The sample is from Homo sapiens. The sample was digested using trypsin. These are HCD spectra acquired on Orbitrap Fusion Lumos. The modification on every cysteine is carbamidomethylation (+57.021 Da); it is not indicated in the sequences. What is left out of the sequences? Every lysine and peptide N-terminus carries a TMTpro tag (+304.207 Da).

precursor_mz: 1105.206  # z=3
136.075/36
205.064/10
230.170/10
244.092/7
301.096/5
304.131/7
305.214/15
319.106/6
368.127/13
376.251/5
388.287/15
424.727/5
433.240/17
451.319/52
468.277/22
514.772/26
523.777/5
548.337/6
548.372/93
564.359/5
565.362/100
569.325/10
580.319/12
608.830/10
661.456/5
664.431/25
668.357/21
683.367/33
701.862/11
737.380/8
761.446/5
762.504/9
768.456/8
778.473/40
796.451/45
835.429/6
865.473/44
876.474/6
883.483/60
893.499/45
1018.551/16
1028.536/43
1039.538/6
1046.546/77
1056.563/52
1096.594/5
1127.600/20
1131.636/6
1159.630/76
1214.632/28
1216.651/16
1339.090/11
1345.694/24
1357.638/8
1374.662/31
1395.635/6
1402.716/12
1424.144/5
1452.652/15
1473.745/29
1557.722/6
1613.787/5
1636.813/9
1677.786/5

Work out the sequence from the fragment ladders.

A precursor at m/z 1105.206 with charge 3+ means a neutral mass of 3312.596 Da.

Reading from the C-terminal end, the y series starts at water plus a proton (19.018):
y1 451.319: +432.301 = K(+304.21)
y2 565.362: +114.043 = N
y3 664.431: +99.069 = V
y4 778.473: +114.042 = N
y5 893.499: +115.026 = D
y6 1056.563: +163.064 = Y
y7 1127.600: +71.037 = A
y8 1214.632: +87.032 = S
y9 1374.662: +160.030 = C(+57.02)
y 1677.786: +303.124 = possibly M(+15.99) + R
Step from the last y ion to MH+: 1635.82 = a gap (residues unknown)

b series (read from the N-terminus; start 1.007, a proton):
b1 468.277: +467.270 = Y with the terminal +304.21
b2 569.325: +101.048 = T
b3 683.367: +114.042 = N
b4 796.451: +113.084 = L/I
b5 883.483: +87.032 = S
b6 1046.546: +163.063 = Y
b7 1159.630: +113.084 = L/I
b8 1216.651: +57.021 = G
b9 1345.694: +129.043 = E
b10 1402.716: +57.022 = G
b11 1473.745: +71.029 = A
b12 1636.813: +163.068 = Y

Putting the steps together: YTNLSYLGEGAY<gap 303.124>CSAYDNVNK. This is not a full sequence. Each L may be isoleucine.

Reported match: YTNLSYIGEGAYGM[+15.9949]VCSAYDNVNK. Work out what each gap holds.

The gap of 303.124 is GM[+15.9949]V, calculated 303.125.
Peptide mass: 3312.593 Da (calculated).

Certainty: confident, 98%
Fragment assignments:
  565.36 y2
  1046.55 b6
  1159.63 b7
  883.48 b5
  1056.56 y6
  451.32 y1
  796.45 b4
  893.50 y5
  865.47 b5-H2O
  1028.54 b6-H2O
  778.47 y4
  136.08 immonium Y
  683.37 b3
  1374.66 y9
  1473.75 b11
  1214.63 y8
  664.43 y3
  1345.69 b9
  468.28 b1
  1127.60 y7
  1216.65 b8
  1018.55 a6
  305.21 whole tag
  368.13 int YGM[+15.9949]
  1402.72 b10
  205.06 int GM[+15.9949]
  569.33 b2
  1636.81 b12
  768.46 a4
  1357.64 y9-NH3
  244.09 int GEG
  304.13 int GM[+15.9949]V
  1039.54 y6-NH3
  548.34 y2-NH3
  319.11 int CSA
  1131.64 a7
  876.47 y5-NH3
  301.10 int CSA-H2O
  761.45 y4-NH3
  1677.79 y12
  1613.79 y12-CH4SO